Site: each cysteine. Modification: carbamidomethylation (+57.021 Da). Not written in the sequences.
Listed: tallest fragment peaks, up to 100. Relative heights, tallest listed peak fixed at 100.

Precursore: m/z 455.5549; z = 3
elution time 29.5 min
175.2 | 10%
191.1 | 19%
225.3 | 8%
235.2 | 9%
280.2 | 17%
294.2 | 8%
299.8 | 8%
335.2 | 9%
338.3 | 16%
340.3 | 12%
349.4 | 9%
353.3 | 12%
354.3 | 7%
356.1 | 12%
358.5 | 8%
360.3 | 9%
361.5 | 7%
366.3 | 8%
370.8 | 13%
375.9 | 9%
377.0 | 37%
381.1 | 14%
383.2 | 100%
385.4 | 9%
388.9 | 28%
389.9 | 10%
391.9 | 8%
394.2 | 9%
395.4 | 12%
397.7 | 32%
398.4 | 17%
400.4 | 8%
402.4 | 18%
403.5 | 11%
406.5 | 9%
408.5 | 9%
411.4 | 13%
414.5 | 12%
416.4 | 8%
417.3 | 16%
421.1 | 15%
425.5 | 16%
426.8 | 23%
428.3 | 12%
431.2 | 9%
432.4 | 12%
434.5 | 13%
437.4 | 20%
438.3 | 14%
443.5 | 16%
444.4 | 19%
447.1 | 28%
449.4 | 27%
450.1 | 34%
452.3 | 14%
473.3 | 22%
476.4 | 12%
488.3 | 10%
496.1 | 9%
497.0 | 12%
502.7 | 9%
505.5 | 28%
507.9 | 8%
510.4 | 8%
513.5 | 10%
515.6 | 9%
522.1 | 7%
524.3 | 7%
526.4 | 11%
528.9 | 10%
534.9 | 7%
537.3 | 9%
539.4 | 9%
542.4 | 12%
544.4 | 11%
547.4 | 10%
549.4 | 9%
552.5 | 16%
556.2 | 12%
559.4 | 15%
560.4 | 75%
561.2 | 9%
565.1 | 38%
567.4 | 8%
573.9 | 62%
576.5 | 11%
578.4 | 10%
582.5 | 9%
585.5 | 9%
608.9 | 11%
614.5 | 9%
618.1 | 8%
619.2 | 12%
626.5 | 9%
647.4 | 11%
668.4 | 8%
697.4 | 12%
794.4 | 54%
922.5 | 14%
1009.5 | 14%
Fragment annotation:
y1 175.2
y4 473.3
y5 560.4
y6 697.4
y6^2+ 349.4
y7 794.4
y8 922.5
y9 1009.5
y9^2+ 505.5
y10^2+ 573.9
y10^3+ 383.2
b3 356.1
b6 668.4
b10^2+ 539.4
y5-H2O 542.4
y10-H2O^2+ 565.1
a2 191.1
y7^2+ or b11^3+ 397.7
y5 M+1 561.2
Candidate sequences:
#1 SMHSQPHSANLR, probability 99%
Mods: none | Calculated monoisotopic mass: 1363.6415 Da | Mass error: +1.0 ppm | Intensity explained: 35% | Cleavages seen: 9 of 11 | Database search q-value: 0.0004 | From protein: Nebulette isoform X1 (NEBL, A0A6J0UBW4) | Protein positions: 962-973 | Species: Pogona vitticeps | Neutral mass: 1363.643 Da

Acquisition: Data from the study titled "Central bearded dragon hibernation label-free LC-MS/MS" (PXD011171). Sample: Pogona vitticeps. Proteolytic enzyme: trypsin. Mass spectrometer used: Orbitrap Fusion Lumos. The fragment scans are low resolution (about ±0.5 m/z).